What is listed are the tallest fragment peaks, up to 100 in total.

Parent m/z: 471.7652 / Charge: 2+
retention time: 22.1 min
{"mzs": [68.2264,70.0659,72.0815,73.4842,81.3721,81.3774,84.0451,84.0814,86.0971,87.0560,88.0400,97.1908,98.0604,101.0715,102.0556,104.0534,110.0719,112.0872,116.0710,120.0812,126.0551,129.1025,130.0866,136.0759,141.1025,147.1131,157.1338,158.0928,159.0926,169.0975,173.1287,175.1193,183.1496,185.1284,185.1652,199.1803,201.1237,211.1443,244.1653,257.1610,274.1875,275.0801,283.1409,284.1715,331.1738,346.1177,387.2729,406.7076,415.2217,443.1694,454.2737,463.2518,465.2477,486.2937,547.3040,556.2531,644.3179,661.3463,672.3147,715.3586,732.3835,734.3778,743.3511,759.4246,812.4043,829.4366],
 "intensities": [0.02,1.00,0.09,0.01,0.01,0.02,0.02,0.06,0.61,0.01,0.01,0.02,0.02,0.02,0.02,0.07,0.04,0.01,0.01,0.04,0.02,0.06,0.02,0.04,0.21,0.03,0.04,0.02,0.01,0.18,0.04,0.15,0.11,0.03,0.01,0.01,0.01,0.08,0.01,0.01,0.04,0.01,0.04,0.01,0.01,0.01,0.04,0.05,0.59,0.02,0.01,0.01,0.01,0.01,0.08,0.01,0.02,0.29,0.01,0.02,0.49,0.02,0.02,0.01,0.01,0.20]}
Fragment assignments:
175.1193	y1
274.1875	y2
387.2729	y3
547.3040	y4
661.3463	y5
331.1738	y5++
732.3835	y6
829.4366	y7
415.2217	y7++
211.1443	b2
556.2531	b5
158.0928	y1-NH3
257.1610	y2-NH3
644.3179	y5-NH3
715.3586	y6-NH3
812.4043	y7-NH3
406.7076	y7-NH3++
183.1496	a2
463.2518	p-NH3++
141.1025	int(PA-CO)
169.0975	int(PA)
275.0801	int(NC(+57.02))
283.1409	int(PAN)
346.1177	int(ANC(+57.02))
443.1694	int(PANC(+57.02))
70.0659	imm. P
72.0815	imm. V
86.0971	imm. L/I
87.0560	imm. N
112.0872	imm. R-NH3
Possible peptides:
1. LPANC(+57.02)IVR | 0.99
Formula: C40H71N13O11S; Matched intensity: 84%; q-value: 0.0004; Source protein: Vitellogenin B (A0A4Y5R7W2); Order not shown by the fragments: none

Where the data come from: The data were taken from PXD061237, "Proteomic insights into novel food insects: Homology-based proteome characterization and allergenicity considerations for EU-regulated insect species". Recorded for this sample: material: dried whole insect powder. Proteolysis was carried out with trypsin. Acquired on Q Exactive HF.